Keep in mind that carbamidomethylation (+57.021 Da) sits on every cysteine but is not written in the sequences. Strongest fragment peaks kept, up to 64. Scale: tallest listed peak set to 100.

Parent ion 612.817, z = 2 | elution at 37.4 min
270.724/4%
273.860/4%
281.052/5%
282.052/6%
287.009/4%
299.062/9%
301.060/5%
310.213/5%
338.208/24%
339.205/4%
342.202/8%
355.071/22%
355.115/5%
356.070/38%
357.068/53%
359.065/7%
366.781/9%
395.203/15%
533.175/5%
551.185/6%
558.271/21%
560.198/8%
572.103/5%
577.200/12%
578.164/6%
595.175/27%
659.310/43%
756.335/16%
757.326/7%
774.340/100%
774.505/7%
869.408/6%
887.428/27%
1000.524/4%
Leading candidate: (-17.03)-QILLDTYYGR 99%
Elemental formula: C57H85N13O17
Calculated mass: 1223.6186 Da
Bonds covered: 6 of 9
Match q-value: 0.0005
Taxon: Escherichia coli
Precursor neutral mass: 1223.619 Da
Annotation: a3 = 310.213 | b3 = 338.208 | int(LLD) = 342.202 | y3 = 395.203 | y4 = 558.271 | y5 = 659.310 | y6-H2O = 756.335 | y6-NH3 = 757.326 | y6 = 774.340 | y7-H2O = 869.408 | y7 = 887.428 | y8 = 1000.524

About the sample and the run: Taxonomy: Escherichia coli. The sample: extract: anti-FLAG magnetic bead pull-down. The peptides come from proteins digested with trypsin. Recorded on Orbitrap Exploris 480.